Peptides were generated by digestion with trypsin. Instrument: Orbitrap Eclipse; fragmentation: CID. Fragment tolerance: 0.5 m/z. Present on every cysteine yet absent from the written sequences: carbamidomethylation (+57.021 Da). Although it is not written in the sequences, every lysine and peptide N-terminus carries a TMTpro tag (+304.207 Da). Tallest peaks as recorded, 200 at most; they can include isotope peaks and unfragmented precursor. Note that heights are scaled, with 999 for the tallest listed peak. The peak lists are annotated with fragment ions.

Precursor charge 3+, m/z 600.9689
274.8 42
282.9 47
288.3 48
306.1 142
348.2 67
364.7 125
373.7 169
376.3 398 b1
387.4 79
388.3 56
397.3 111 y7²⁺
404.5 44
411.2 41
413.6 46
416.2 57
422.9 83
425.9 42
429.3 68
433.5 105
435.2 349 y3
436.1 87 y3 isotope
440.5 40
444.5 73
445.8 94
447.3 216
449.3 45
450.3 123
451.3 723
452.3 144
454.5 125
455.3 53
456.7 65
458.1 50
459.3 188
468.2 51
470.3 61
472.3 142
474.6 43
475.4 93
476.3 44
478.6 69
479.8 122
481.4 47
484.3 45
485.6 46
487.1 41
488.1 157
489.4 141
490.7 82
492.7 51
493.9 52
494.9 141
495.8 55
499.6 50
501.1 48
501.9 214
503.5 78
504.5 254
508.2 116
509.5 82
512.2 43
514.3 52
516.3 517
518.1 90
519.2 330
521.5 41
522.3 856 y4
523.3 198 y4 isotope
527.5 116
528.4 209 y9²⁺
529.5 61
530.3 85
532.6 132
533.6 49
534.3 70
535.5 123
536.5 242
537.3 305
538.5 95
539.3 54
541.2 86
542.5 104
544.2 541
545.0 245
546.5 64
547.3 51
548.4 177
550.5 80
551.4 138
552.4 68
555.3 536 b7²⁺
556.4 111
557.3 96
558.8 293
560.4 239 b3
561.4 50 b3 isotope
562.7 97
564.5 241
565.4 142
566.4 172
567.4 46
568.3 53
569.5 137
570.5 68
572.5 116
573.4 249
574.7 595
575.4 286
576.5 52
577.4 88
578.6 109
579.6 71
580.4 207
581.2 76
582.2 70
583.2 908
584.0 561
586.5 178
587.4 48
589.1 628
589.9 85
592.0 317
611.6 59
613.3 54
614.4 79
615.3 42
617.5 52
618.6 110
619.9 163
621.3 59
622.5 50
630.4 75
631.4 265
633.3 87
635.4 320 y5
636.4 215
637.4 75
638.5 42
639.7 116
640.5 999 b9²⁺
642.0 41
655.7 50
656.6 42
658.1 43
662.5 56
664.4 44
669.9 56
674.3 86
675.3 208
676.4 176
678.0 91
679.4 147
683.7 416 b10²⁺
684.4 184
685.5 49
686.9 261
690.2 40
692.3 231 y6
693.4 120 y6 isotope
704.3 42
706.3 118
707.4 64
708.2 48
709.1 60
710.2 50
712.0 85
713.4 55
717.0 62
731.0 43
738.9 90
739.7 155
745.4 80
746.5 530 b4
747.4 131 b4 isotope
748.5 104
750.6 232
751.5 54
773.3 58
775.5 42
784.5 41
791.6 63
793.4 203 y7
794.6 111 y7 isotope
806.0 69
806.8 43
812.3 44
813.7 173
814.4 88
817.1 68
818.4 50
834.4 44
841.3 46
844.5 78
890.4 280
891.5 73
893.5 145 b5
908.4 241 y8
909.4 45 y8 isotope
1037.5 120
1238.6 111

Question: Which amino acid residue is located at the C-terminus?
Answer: Arginine, written R.

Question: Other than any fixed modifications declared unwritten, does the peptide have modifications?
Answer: The answer is no.

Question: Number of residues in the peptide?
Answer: Its length is 13 residues.

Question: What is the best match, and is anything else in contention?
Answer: APSWFDTGLSEMR
Probability: 99%

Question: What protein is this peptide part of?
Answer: Alpha-crystallin B chain (CRYAB, P02511), residues 57 to 69.

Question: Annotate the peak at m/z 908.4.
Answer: The ion y8 gives the peak at m/z 908.4; it corresponds to the last 8 residues (DTGLSEMR), charge 1+.